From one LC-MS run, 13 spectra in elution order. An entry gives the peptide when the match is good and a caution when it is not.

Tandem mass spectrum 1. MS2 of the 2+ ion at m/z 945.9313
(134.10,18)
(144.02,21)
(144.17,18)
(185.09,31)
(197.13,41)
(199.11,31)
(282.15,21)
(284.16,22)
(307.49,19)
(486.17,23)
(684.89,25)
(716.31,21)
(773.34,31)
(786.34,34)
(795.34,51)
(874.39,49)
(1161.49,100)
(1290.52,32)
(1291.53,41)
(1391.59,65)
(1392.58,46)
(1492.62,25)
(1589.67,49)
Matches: no confident match

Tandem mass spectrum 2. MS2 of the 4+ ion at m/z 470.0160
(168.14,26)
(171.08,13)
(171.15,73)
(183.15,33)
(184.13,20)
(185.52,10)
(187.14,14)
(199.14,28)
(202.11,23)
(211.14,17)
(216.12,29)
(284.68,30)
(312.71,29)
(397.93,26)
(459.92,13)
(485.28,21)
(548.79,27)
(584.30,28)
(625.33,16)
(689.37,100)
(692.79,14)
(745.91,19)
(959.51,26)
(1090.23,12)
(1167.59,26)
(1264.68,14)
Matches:
* VVSTLPIAHQD[Carbamidomethyl]WLRGK | 0.30
* VVSTLPIAH[Carbamidomethyl]QDWLRGK | 0.05
Fragment ions for the first candidate: a(2)+ 171.15, int. LP-CO 183.15, b(2)+ 199.14, int. LP 211.14, y(11)+++ 459.92, y(8)++ 548.79, y(9)++ 584.30, y(11)++ 689.37, y(12)++ 745.91, y(7)+ 959.51, y(9)+ 1167.59

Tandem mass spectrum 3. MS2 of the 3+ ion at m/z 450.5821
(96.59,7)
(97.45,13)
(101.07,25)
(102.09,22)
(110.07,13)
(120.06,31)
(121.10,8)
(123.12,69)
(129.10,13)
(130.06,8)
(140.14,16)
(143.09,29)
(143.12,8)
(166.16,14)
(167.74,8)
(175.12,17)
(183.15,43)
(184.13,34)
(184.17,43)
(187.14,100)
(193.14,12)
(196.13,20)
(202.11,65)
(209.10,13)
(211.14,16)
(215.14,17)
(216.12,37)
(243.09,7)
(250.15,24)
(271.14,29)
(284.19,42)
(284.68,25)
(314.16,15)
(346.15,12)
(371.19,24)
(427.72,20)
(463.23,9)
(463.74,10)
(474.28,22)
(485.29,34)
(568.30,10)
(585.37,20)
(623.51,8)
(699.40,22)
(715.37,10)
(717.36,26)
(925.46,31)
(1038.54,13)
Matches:
* TLPIAHQDWLR | 0.99
Molecular formula: C62H96N18O16
Calculated monoisotopic mass: 1348.7252 Da
Mass error: -0.5 ppm
Cleavages seen: 7 of 10
Fragment ions: immonium Q 101.07, immonium H 110.07, y(1)+ 175.12, a(2)+ 187.14, b(2)+ 215.14, y(6)++ 427.72, y(7)++ 463.23, y(7)++ isotope 463.74, y(3)+ 474.28, y(9)++ 568.30, y(5)+ 717.36, y(7)+ 925.46, y(8)+ 1038.54

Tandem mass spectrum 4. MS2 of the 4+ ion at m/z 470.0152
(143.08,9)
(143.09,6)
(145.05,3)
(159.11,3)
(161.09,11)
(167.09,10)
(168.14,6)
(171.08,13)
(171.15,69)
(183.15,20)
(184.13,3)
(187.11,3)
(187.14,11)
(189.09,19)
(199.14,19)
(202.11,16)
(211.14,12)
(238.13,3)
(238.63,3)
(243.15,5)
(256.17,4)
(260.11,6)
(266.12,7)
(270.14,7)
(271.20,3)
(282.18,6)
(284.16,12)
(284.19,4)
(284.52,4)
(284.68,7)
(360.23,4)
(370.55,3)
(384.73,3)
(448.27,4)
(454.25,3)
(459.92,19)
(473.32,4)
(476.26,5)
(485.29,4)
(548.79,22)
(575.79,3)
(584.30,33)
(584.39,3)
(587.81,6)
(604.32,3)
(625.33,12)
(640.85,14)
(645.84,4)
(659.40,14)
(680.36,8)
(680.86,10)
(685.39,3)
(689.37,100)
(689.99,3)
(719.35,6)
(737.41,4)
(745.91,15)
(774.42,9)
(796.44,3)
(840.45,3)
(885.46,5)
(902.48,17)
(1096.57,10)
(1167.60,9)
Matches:
* VVSTLPIAH[Carbamidomethyl]QDWLRGK | 0.75
Fragment ions: int. ST-CO 161.09, int. ST-H2O 171.08, a(2)+ 171.15, int. LP-CO 183.15, y(2)-NH3+ 187.11, int. ST 189.09, b(2)+ 199.14, int. LP 211.14, int. AH[Carbamidomethyl]-CO 238.13, int. AH[Carbamidomethyl] 266.12, int. PIA 282.18, y(3)+ 360.23, y(11)+++ 459.92, y(4)+ 473.32, int. PIAH[Carbamidomethyl] 476.26, y(8)++ 548.79, y(9)-NH3++ 575.79, y(9)++ 584.30, int. PIAH[Carbamidomethyl]Q 604.32, y(10)++ 640.85, y(5)+ 659.40, y(11)-H2O++ 680.36, y(11)-NH3++ 680.86, y(11)++ 689.37, int. PIAH[Carbamidomethyl]QD 719.35, y(12)++ 745.91, y(6)+ 774.42, y(13)++ 796.44, y(7)-NH3+ 885.46, y(7)+ 902.48, y(8)+ 1096.57, y(9)+ 1167.60

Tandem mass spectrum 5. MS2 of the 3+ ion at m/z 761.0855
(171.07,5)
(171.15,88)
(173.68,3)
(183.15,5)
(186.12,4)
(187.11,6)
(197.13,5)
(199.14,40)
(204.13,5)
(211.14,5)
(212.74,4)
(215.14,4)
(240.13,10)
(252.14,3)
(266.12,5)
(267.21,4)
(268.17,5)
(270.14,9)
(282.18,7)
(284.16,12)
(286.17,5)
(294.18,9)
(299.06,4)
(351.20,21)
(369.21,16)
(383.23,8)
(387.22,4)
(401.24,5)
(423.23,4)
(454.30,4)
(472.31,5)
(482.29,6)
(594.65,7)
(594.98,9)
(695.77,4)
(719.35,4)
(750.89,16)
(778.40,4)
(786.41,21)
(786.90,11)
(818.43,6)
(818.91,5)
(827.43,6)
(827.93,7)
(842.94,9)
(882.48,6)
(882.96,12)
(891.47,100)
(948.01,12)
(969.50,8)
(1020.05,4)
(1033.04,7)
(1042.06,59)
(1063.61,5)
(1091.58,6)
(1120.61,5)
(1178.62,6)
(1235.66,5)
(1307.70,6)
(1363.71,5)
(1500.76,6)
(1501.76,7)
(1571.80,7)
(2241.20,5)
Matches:
* VVSTLPIAHQDWLRGKEFK[Carbamidomethyl] | 0.65
* VVSTLPIAHQD[Carbamidomethyl]WLRGKEFK | 0.05
Fragment ions for the first candidate: a(2)+ 171.15, int. LP-CO 183.15, y(1)-H2O+ 186.12, y(1)-NH3+ 187.11, int. TL-H2O 197.13, b(2)+ 199.14, y(1)+ 204.13, int. LP 211.14, int. TL 215.14, int. HQ 266.12, b(3)-H2O+ 268.17, int. PIA 282.18, b(3)+ 286.17, y(2)+ 351.20, b(4)-H2O+ 369.21, b(4)+ 387.22, int. VSTL 401.24, b(5)-H2O+ 482.29, y(11)++ 750.89, y(12)++ 786.41, y(13)++ 842.94, y(14)-H2O++ 882.48, y(14)-NH3++ 882.96, y(14)++ 891.47, y(15)++ 948.01, y(17)-H2O++ 1033.04, y(17)++ 1042.06, y(18)++ 1091.58, y(8)+ 1120.61, y(9)+ 1235.66, y(10)+ 1363.71, y(11)+ 1500.76, y(11)+ isotope 1501.76, y(12)+ 1571.80

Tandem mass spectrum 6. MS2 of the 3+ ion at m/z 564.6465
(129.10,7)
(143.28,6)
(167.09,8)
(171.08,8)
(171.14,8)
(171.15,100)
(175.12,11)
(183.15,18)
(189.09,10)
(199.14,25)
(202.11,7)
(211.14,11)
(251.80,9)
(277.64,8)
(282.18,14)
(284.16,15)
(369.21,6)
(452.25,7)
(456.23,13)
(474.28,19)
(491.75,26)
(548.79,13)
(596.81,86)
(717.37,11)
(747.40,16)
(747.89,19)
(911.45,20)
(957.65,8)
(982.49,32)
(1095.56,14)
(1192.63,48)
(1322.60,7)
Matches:
* VVSTLPIAH[Carbamidomethyl]QDWLR | 0.75
Fragment ions: int. ST-H2O 171.08, a(2)+ 171.15, y(1)+ 175.12, int. LP-CO 183.15, int. ST 189.09, b(2)+ 199.14, int. LP 211.14, int. PIA 282.18, b(4)-H2O+ 369.21, y(6)++ 456.23, y(3)+ 474.28, y(7)++ 491.75, y(9)++ 596.81, y(5)+ 717.37, y(12)++ 747.40, y(12)++ isotope 747.89, y(6)+ 911.45, y(7)+ 982.49, y(8)+ 1095.56, y(9)+ 1192.63

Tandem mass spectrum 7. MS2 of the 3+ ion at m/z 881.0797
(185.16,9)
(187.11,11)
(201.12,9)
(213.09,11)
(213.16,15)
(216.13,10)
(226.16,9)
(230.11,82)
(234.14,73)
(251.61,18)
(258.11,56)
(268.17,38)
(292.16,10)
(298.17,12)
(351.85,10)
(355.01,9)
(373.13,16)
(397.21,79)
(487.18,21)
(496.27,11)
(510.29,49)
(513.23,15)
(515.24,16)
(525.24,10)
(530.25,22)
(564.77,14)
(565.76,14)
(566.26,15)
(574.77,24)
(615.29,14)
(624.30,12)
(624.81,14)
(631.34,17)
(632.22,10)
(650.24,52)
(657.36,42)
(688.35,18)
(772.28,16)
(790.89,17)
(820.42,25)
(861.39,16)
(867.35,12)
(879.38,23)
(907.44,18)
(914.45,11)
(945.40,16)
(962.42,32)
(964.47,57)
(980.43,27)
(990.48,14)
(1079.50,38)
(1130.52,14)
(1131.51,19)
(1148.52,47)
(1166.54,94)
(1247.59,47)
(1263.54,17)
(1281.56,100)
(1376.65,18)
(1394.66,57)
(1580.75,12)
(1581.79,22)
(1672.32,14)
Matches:
* AE[Carbamidomethyl]DNYKTTPAVLDSDGSYFLYSK | 0.40
* [Carbamidomethyl]-AEDNYKTTPAVLDSDGSYFLYSK | 0.30
Fragment ions for the first candidate: int. VL-CO 185.16, int. VL 213.16, y(2)-H2O+ 216.13, a(2)+ 230.11, y(2)+ 234.14, b(2)+ 258.11, int. PAV 268.17, int. YK 292.16, b(3)+ 373.13, y(3)+ 397.21, b(4)+ 487.18, y(4)+ 510.29, b(9)-H2O++ 530.25, b(10)-H2O++ 565.76, b(10)-H2O++ isotope 566.26, b(10)++ 574.77, b(11)-H2O++ 615.29, b(11)++ 624.30, b(11)++ isotope 624.81, b(5)-H2O+ 632.22, b(5)+ 650.24, y(5)+ 657.36, y(6)+ 820.42, b(7)-H2O+ 861.39, b(7)+ 879.38, b(8)-H2O+ 962.42, y(8)+ 964.47, b(8)+ 980.43, y(9)+ 1079.50, b(10)-H2O+ 1130.52, b(10)-NH3+ 1131.51, b(10)+ 1148.52, y(10)+ 1166.54, b(11)+ 1247.59, y(11)-H2O+ 1263.54, y(11)+ 1281.56, y(12)-H2O+ 1376.65, y(12)+ 1394.66

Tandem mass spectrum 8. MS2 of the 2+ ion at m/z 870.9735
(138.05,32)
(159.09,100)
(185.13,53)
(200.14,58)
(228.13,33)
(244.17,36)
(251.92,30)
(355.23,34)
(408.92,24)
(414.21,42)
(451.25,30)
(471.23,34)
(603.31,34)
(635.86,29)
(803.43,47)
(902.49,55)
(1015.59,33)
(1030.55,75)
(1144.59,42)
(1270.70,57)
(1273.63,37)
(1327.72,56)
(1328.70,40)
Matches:
* NLWGPGTLVTVSSGQPK | 0.90
Molecular formula: C78H125N21O24
Calculated monoisotopic mass: 1739.9206 Da
Mass error: +6.8 ppm
Cleavages seen: 7 of 16
Fragment ions: immonium W 159.09, a(2)+ 200.14, b(2)+ 228.13, y(2)+ 244.17, b(3)+ 414.21, b(4)+ 471.23, y(6)+ 603.31, y(13)++ 635.86, y(8)+ 803.43, y(9)+ 902.49, y(13)+ 1270.70, y(14)+ 1327.72

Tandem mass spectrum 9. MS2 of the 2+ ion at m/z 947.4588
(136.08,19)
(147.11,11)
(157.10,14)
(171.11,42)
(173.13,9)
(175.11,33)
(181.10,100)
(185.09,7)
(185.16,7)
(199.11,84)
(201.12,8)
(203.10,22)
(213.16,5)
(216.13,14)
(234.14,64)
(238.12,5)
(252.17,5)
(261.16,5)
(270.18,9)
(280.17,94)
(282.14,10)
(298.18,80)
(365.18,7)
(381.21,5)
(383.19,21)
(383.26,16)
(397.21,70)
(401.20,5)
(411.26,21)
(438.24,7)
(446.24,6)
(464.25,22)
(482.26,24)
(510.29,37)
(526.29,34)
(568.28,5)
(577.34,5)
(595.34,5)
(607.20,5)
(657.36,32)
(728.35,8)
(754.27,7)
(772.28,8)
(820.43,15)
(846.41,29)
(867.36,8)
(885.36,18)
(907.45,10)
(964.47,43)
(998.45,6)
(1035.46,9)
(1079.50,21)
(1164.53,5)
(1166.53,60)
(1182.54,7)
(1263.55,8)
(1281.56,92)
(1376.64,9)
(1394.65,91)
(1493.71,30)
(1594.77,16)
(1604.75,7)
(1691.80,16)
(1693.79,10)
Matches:
* TTPTVLDSDGSYFLYSK | 0.75
Fragment ions: immonium Y 136.08, y(1)+ 147.11, int. TP-CO 171.11, int. TV-CO 173.13, a(2)+ 175.11, int. TP-H2O 181.10, b(2)-H2O+ 185.09, int. VL-CO 185.16, int. TP 199.11, int. TV 201.12, b(2)+ 203.10, int. VL 213.16, y(2)-H2O+ 216.13, y(2)+ 234.14, int. FL 261.16, int. PTV-H2O 280.17, b(3)-H2O+ 282.14, int. PTV 298.18, b(4)-H2O+ 383.19, y(3)+ 397.21, b(4)+ 401.20, int. PTVL 411.26, b(5)-H2O+ 482.26, y(4)+ 510.29, int. PTVLD 526.29, b(6)-H2O+ 595.34, y(5)+ 657.36, y(6)+ 820.43, y(15)++ 846.41, y(7)+ 907.45, y(8)+ 964.47, y(9)+ 1079.50, y(10)+ 1166.53, y(11)-H2O+ 1263.55, y(11)+ 1281.56, y(12)-H2O+ 1376.64, y(12)+ 1394.65, y(13)+ 1493.71, y(14)+ 1594.77, y(15)+ 1691.80

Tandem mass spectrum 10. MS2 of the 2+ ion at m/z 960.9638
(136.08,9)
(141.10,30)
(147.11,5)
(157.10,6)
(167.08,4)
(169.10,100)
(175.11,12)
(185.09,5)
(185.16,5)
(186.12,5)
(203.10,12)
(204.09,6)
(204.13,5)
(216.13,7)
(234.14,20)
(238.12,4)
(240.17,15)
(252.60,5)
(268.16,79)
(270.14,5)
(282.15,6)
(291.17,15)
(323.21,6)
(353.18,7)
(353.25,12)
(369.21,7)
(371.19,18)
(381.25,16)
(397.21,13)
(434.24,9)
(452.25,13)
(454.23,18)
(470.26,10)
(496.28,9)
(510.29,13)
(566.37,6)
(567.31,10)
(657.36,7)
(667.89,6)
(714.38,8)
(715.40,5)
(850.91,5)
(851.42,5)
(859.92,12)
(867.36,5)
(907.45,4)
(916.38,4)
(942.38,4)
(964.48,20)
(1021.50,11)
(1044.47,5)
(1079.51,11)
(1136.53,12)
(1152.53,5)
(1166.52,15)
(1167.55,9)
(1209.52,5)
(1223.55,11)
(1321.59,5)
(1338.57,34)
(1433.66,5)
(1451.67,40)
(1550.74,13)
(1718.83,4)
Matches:
* TTPAVLD[Carbamidomethyl]SDGSYFLYSK | 0.50
* TTPAVLDSD[Carbamidomethyl]GSYFLYSK | 0.20
Fragment ions for the first candidate: immonium Y 136.08, int. PA-CO 141.10, y(1)+ 147.11, int. PA 169.10, a(2)+ 175.11, b(2)-H2O+ 185.09, b(2)+ 203.10, y(2)-H2O+ 216.13, y(2)+ 234.14, int. PAV 268.16, int. TPA 270.14, b(3)-H2O+ 282.15, b(4)-H2O+ 353.18, int. TPAV 369.21, b(4)+ 371.19, int. PAVL 381.25, y(3)+ 397.21, b(5)-H2O+ 452.25, b(5)+ 470.26, y(4)+ 510.29, y(5)+ 657.36, y(15)-H2O++ 850.91, y(15)++ 859.92, y(7)+ 907.45, y(8)+ 964.48, y(9)+ 1079.51, y(10)+ 1166.52, y(11)+ 1338.57, y(12)-H2O+ 1433.66, y(12)+ 1451.67, y(13)+ 1550.74, y(15)+ 1718.83

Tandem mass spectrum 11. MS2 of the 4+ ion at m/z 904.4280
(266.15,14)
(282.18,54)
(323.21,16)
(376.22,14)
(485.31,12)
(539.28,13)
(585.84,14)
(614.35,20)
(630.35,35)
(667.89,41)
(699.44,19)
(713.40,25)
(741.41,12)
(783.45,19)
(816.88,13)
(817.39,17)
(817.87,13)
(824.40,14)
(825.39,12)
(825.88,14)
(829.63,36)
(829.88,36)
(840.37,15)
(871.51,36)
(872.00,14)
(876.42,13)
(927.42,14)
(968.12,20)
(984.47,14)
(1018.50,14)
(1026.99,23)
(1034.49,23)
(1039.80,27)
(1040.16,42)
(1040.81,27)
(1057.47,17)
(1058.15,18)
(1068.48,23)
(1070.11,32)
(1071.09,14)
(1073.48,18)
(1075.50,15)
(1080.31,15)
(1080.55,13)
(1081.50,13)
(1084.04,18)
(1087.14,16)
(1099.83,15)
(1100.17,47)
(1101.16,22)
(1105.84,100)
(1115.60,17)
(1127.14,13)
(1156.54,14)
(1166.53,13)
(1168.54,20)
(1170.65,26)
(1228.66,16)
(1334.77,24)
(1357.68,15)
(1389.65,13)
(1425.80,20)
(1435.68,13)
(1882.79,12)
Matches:
* LSVPTSEWQRGDVFTC[Carbamidomethyl]SVMHEALH[Carbamidomethyl]NHYTQK | 0.20
* LSVPTSEWQRGDVFTC[Carbamidomethyl]SVMHEALHNH[Carbamidomethyl]YTQK | 0.20
Fragment ions for the first candidate: b(3)-H2O+ 282.18, y(3)+ 376.22, y(4)+ 539.28, y(27)++++ 829.63, y(27)++++ isotope 829.88, y(14)++ 876.42, y(7)+ 984.47, y(25)+++ 1039.80, y(26)+++ 1073.48, y(27)+++ 1105.84

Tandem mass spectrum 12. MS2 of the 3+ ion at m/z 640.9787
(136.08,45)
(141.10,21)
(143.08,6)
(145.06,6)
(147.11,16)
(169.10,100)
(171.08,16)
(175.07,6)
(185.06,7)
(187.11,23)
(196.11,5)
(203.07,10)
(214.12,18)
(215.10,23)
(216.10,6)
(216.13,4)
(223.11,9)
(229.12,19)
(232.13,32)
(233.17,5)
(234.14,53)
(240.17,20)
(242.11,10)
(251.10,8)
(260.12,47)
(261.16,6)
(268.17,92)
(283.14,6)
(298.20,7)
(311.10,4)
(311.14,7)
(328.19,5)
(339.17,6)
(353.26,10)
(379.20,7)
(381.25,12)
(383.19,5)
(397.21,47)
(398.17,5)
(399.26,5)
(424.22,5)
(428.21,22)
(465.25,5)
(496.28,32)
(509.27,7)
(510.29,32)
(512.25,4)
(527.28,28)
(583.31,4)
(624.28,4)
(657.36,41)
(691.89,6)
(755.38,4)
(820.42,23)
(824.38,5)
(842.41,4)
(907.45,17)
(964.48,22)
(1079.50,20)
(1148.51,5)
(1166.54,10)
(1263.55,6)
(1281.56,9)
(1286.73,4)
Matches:
* [Carbamidomethyl]-TTPAVLDSDGSYFLYSK | 0.70
Fragment ions: immonium Y 136.08, int. PA-CO 141.10, int. GS 145.06, y(1)+ 147.11, int. PA 169.10, int. DS-CO 175.07, int. DS-H2O 185.06, int. DS 203.07, y(2)-H2O+ 216.13, int. SY-CO 223.11, int. LD 229.12, a(2)+ 232.13, int. FL-CO 233.17, y(2)+ 234.14, b(2)-H2O+ 242.11, int. SY 251.10, b(2)+ 260.12, int. FL 261.16, int. PAV 268.17, int. YF-CO 283.14, int. YF 311.14, int. VLD 328.19, b(3)-H2O+ 339.17, y(3)-H2O+ 379.20, int. PAVL 381.25, y(3)+ 397.21, int. SYF 398.17, int. YFL 424.22, b(4)+ 428.21, int. PAVLD 496.28, b(5)-H2O+ 509.27, y(4)+ 510.29, b(5)+ 527.28, int. PAVLDS 583.31, y(5)+ 657.36, y(6)+ 820.42, y(7)+ 907.45, y(8)+ 964.48, y(9)+ 1079.50, y(10)+ 1166.54, y(11)-H2O+ 1263.55, y(11)+ 1281.56

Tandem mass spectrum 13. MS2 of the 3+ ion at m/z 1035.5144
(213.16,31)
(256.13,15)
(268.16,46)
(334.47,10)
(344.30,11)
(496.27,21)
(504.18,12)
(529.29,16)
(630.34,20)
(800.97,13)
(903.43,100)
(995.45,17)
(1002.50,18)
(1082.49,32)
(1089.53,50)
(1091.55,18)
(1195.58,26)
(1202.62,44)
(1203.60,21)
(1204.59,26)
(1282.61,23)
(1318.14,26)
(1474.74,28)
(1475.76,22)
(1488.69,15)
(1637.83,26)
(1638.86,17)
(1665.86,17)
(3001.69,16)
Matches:
* TTPAVLDSDGSYFLYSK[Carbamidomethyl]LSVPTSEWQR | 0.30
Fragment ions: int. VL 213.16, int. PAV 268.16, int. PAVLD 496.27, y(7)+ 903.43, y(8)+ 1002.50, y(9)+ 1089.53, y(10)+ 1202.62, y(22)++ 1318.14, y(13)+ 1637.83

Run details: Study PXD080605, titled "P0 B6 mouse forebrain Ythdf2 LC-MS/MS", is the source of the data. Recorded for this sample: organism: Mus musculus; strain: C57BL/6; material: forebrain; time: postnatal day 0; genotype: wild type; treatment: IgG control pull-down; extract: co-immunoprecipitation, in-gel digest. Cleaved with trypsin. Measured on Q Exactive Plus (HCD).